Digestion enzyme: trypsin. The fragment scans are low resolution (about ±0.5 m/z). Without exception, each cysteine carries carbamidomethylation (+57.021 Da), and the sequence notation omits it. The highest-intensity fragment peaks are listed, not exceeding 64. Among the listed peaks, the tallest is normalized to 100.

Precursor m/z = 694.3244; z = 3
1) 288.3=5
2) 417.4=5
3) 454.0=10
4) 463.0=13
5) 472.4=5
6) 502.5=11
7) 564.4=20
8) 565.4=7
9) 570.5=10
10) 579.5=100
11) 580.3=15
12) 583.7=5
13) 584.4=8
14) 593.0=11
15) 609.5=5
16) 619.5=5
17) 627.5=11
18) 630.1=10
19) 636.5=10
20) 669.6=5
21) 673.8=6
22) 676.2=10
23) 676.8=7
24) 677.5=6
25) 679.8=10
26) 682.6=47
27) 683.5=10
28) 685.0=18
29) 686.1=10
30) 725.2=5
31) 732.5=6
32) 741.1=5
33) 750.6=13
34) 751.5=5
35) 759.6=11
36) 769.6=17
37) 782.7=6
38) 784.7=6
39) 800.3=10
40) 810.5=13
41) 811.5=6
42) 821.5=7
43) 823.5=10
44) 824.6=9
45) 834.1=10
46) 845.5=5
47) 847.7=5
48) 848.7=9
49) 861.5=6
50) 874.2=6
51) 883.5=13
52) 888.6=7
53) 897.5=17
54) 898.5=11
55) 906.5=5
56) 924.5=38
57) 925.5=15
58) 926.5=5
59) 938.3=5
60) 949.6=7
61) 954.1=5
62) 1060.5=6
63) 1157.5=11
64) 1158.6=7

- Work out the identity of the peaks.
  579.5 = y9^2+; 924.5 = b8; 564.4 = y4; 685.0 = b12-H2O^2+ or y11-H2O^2+; 897.5 = y7; 925.5 = b8 iso1; 750.6 = b13-H2O^2+; 463.0 = b8^2+; 810.5 = y6; 898.5 = y7 iso1; 593.0 = b10^2+; 627.5 = b11-H2O^2+; 502.5 = b9-H2O^2+; 1157.5 = y9; 759.6 = b13^2+; 823.5 = b7; 630.1 = y10^2+; 454.0 = b8-H2O^2+; 570.5 = y9-H2O^2+; 636.5 = b11^2+; 1158.6 = y9 iso1; 565.4 = y4 iso1; 811.5 = y6 iso1; 1060.5 = y8; 417.4 = y3; 288.3 = y2; 906.5 = b8-H2O; 954.1 = b16^2+

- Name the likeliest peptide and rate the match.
  SLLHEDQTPYSDMFELR (99%)

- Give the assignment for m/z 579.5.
  You are looking at y9^2+ at m/z 579.5, which corresponds to the last 9 residues (PYSDMFELR), charge 2+.